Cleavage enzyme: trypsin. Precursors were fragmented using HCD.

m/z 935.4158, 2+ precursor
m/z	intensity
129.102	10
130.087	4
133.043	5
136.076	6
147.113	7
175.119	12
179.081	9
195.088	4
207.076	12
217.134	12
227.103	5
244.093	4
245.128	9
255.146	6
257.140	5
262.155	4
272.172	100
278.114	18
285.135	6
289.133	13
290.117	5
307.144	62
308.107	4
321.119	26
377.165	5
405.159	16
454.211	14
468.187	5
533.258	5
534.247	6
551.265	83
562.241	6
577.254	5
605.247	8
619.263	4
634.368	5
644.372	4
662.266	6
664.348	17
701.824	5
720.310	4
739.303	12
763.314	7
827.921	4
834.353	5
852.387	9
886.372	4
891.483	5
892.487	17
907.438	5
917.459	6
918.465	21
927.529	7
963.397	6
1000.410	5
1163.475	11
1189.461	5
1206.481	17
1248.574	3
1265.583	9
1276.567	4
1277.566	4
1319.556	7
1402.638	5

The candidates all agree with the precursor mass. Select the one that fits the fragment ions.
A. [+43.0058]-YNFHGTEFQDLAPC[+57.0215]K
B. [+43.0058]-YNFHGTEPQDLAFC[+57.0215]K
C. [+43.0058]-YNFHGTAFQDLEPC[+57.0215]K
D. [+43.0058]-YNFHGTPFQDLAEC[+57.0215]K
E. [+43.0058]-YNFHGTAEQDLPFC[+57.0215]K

Answer E: [+43.0058]-YNFHGTAEQDLPFC[+57.0215]K.

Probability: 99%
Assigned peaks:
ion	m/z
y1-H2O	129.102
y1-NH3	130.087
immonium C(cam)	133.043
immonium Y	136.076
y1	147.113
a1	179.081
internal-HG	195.088
b1	207.076
internal-PF-CO	217.134
internal-QD	244.093
internal-PF	245.128
internal-FH-CO	257.140
internal-FH	285.135
y2-H2O	289.133
y2-NH3	290.117
y2	307.144
internal-FC[+57.0215]	308.107
b2	321.119
internal-PFC[+57.0215]	405.159
y3	454.211
b3	468.187
y4-H2O	533.258
y4	551.265
a4	577.254
b4	605.247
b5	662.266
y5	664.348
y12++	701.824
b6	763.314
b7	834.353
y7	907.438
b8	963.397
b10-NH3	1189.461
b10	1206.481
y11	1265.583
b11	1319.556
y12	1402.638